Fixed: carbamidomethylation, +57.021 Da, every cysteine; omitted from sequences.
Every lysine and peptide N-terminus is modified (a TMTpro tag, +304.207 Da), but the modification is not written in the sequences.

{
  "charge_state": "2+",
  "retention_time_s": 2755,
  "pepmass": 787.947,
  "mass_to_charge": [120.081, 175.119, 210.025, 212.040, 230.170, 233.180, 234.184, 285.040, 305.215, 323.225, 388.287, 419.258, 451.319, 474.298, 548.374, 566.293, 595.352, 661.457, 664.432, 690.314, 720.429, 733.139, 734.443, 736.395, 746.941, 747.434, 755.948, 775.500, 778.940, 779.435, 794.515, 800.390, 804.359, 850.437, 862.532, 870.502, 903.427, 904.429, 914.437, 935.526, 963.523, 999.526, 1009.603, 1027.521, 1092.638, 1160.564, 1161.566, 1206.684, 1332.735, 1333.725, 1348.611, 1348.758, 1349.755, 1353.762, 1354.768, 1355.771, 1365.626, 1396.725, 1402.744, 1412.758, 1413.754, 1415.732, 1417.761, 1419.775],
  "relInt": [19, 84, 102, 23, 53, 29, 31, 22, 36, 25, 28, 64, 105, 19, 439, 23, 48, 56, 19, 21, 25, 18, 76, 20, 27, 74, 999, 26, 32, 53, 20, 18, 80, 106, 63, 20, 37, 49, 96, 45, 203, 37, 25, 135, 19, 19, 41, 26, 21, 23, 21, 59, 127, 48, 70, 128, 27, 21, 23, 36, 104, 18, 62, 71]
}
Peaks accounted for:
mz,ion
120.081,immonium F
305.215,intact tag
419.258,b1
451.319,y1
548.374,y2
566.293,b2
661.457,y3
736.395,b4-64
755.948,parent-64^2
775.500,y4
778.940,parent-18^2
779.435,parent-17^2
800.390,b4
850.437,b5-64
862.532,y5
914.437,b5
963.523,b6-64
999.526,a6
1009.603,y6
1027.521,b6
1092.638,y7-64
Peptide: NM(ox)FSNLPK
Match probability: 99%
Mods: oxidation on M2
Theoretical neutral mass: 1573.8783 Da
Intensity explained: 57%

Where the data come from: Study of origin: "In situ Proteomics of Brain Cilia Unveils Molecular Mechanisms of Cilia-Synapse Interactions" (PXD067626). Sample organism: Mus musculus. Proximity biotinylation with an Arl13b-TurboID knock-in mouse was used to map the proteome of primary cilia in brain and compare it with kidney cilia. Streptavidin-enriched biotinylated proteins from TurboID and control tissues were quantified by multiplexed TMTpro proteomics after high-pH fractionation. Recorded for this sample: extract: streptavidin-enriched biotinylated proteins; fraction: fraction 11. The proteins were cleaved with trypsin. Precursors were fragmented using HCD.